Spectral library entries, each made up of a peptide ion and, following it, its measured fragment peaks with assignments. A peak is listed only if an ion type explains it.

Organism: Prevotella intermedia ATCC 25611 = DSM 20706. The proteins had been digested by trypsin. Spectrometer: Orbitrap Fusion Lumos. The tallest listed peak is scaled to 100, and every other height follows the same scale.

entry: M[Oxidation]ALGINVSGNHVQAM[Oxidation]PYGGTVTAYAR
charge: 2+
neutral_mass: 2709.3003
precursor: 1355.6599
MZ: [175.119,191.085,219.079,246.156,268.166,325.187,332.164,384.224,389.185,409.220,438.271,480.257,581.303,651.382,680.371,715.385,838.443,895.463,909.475,955.458,973.481,1046.539,1082.538,1110.544,1137.567,1145.610,1155.580,1209.603,1238.618,1273.664,1302.614,1309.654,1323.661,1324.160,1337.658,1338.661,1344.698,1373.649,1408.702,1437.713,1483.695,1491.740,1501.712,1536.782,1600.790,1673.840,1931.935,1995.950]
h: [17,6,11,6,7,9,14,6,14,9,6,9,15,9,7,6,15,27,6,5,5,19,7,13,8,15,100,11,43,11,12,34,29,56,9,11,16,14,7,53,5,11,14,31,6,17,16,6]
annotation: ["y(1)","a(2)","b(2)","y(2)","b(3)-64","b(4)-64","b(3)","GINV internal","b(4)","y(3)","b(5)-64","y(4)","y(5)","b(7)-64","y(6)","b(7)","y(8)","y(9)","b(10)-64","b(10)-18","b(10)","b(11)-64","a(11)","b(11)","y(11)-18","b(12)-64","y(11)","b(12)","y(12)-64","b(13)-64","y(12)","y(13)-64","prec-64^2","prec-64^2 13C","b(13)","b(13) 13C","b(14)-64","y(13)","b(14)","y(14)-64","y(14)-18","b(15)-64","y(14)","y(15)-64","y(15)","y(16)-64","y(19)-64","y(19)"]
Reliability: confident

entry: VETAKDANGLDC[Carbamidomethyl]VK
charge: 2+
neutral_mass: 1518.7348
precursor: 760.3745
MZ: [129.102,130.086,133.043,147.113,200.139,201.123,229.118,246.181,276.064,286.140,301.187,312.155,315.169,330.166,383.192,400.182,406.212,416.213,521.239,560.279,595.798,596.301,626.314,634.323,637.812,644.324,646.320,646.821,691.344,710.842,711.344,715.355,751.366,751.869,805.388,876.427,886.422,991.452,1114.535,1119.548,1190.576,1291.637]
h: [100,26,15,49,25,56,88,12,11,13,11,22,8,35,14,8,36,8,12,33,11,14,9,10,12,17,34,38,35,14,17,11,16,19,24,29,9,91,11,41,22,27]
annotation: ["y(1)-18","y(1)-17","immonium C(cam)","y(1)","AK internal","a(2)","b(2)","y(2)","DC[Carbamidomethyl] internal","GLD internal","TAK internal","b(3)-18","AKD internal","b(3)","b(4)-18","NGLD internal","y(3)","TAKD internal","y(4)","y(10)^2","y(11)^2","y(11)^2 13C","b(6)-18","y(5)","y(12)-17^2","b(6)","y(12)^2","y(12)^2 13C","y(6)","y(13)^2","y(13)^2 13C","b(7)","prec-18^2","prec-17^2","y(7)","y(8)","b(9)","y(9)","b(11)","y(10)","y(11)","y(12)"]
Reliability: confident

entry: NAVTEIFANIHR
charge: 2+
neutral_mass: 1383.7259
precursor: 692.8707
MZ: [110.071,120.080,158.092,173.128,175.119,186.087,201.124,231.098,257.161,268.130,285.156,312.177,365.192,368.193,386.205,425.264,497.236,515.247,539.305,550.796,610.344,757.412,870.495,982.511,999.539,1100.586,1199.652]
h: [13,5,36,5,15,68,10,10,4,12,54,4,5,7,6,4,7,5,12,4,28,69,45,6,33,100,19]
annotation: ["immonium H","immonium F","a(2)","VT-28 internal","y(1)","b(2)","VT internal","TE internal","a(3)","b(3)-17","b(3)","y(2)","NIH internal","b(4)-18","b(4)","y(3)","b(5)-18","b(5)","y(4)","y(9)^2","y(5)","y(6)","y(7)","y(8)-17","y(8)","y(9)","y(10)"]
Reliability: confident

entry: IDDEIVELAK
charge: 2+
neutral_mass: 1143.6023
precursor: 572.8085
MZ: [84.080,86.096,102.055,129.102,130.086,147.113,185.165,200.139,201.123,211.107,213.160,217.082,218.150,229.118,231.061,243.133,245.077,331.234,342.202,344.145,358.161,360.104,413.239,442.265,445.194,455.177,457.230,460.277,471.243,473.188,558.277,559.345,586.272,672.429,783.461,801.471,916.497,1013.512,1031.524]
h: [4,100,3,12,7,14,4,4,48,3,3,5,16,46,6,5,14,27,15,16,17,20,5,6,7,6,9,31,6,28,4,45,16,29,4,20,65,8,93]
annotation: ["immonium K-17","immonium L/I","immonium E","y(1)-18","y(1)-17","y(1)","IV-28 internal","y(2)-18","a(2)","b(2)-18","IV internal","DE-28 internal","y(2)","b(2)","DD internal","EI internal","DE internal","y(3)","EIV internal","b(3)","DEI internal","DDE internal","VELA internal","y(4)-18","a(4)","b(4)-18","DEIV internal","y(4)","EIVE internal","b(4)","a(5)","y(5)","b(5)","y(6)","y(7)-18","y(7)","y(8)","y(9)-18","y(9)"]
Reliability: confident

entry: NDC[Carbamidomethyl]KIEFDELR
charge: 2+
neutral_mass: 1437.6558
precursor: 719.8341
MZ: [120.080,133.042,158.092,175.118,202.082,212.067,213.050,230.077,243.134,271.176,276.064,288.203,289.133,358.161,362.112,373.081,390.108,392.146,399.234,402.217,404.159,417.245,501.177,515.243,518.202,521.187,525.284,531.260,532.272,596.294,603.292,605.300,613.276,614.262,631.286,662.812,663.319,679.340,710.835,711.322,760.330,790.372,808.383,921.466,1049.561,1209.591]
h: [2,26,4,21,7,2,3,18,3,3,6,30,22,3,3,5,27,2,2,7,2,25,3,2,5,2,7,2,12,2,3,22,5,5,13,5,6,33,2,8,4,10,91,100,25,9]
annotation: ["immonium F","immonium C(cam)","y(1)-17","y(1)","a(2)","b(2)-18","b(2)-17","b(2)","IE internal","y(2)-17","DC[Carbamidomethyl] internal","y(2)","C[Carbamidomethyl]K internal","DEL internal","a(3)","b(3)-17","b(3)","EFD internal","y(3)-18","C[Carbamidomethyl]KI internal","DC[Carbamidomethyl]K internal","y(3)","b(4)-17","y(4)-17","b(4)","EFDE internal","y(8)^2","C[Carbamidomethyl]KIE internal","y(4)","y(9)-18^2","a(5)","y(9)^2","b(5)-18","b(5)-17","b(5)","y(10)^2","y(10)^2 13C","y(5)","prec-18^2","prec-17^2","b(6)","y(6)-18","y(6)","y(7)","y(8)","y(9)"]
Reliability: confident